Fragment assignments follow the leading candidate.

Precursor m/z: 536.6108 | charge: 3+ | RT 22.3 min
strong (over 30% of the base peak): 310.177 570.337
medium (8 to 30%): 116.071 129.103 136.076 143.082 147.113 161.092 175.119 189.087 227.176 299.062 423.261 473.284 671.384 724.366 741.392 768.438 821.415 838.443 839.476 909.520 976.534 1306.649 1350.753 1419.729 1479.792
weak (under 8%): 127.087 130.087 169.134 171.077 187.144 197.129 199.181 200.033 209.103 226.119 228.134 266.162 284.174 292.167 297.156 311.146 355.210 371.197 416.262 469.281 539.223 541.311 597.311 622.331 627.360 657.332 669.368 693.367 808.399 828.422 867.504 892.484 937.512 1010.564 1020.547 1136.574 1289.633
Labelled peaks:
y1 +K: 147.113
y2 +H: 284.174
y3 +A: 355.210
y5 +SV: 541.311
y6 +Q: 669.368
y7 +V: 768.438
y8 +A: 839.476
y9 +H: 976.534
y12 +NSE: 1306.649
y13 +L: 1419.729
b2 +ST: 189.087
y1-H2O: 129.103
y1-NH3: 130.087
y2-H2O: 266.162
y12-NH3: 1289.633
b2-H2O: 171.077
a2: 161.092
Sequence: STLNSEHAVQSVAHK
Certainty: 0.99
Molecular formula: C67H110N22O24
Precursor mass error: +2.6 ppm
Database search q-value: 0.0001
Neutral mass: 1606.811 Da
Likely also present: KETRPEPVTPGAAVR/3 at m/z 536.63, with y1 175.119, y4 416.262, y5 473.284, y6 570.337, y7 671.384, b6 741.392, b7 838.443, y9 867.504, b8 937.512, y13 1350.753, y14 1479.792

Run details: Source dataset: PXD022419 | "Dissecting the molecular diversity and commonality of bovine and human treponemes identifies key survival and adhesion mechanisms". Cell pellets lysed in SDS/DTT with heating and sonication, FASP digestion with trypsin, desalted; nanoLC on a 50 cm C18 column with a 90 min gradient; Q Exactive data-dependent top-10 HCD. The sample: organism: Treponema phagedenis; material: cell pellet. Cleaved with trypsin. Spectra were acquired on Q Exactive.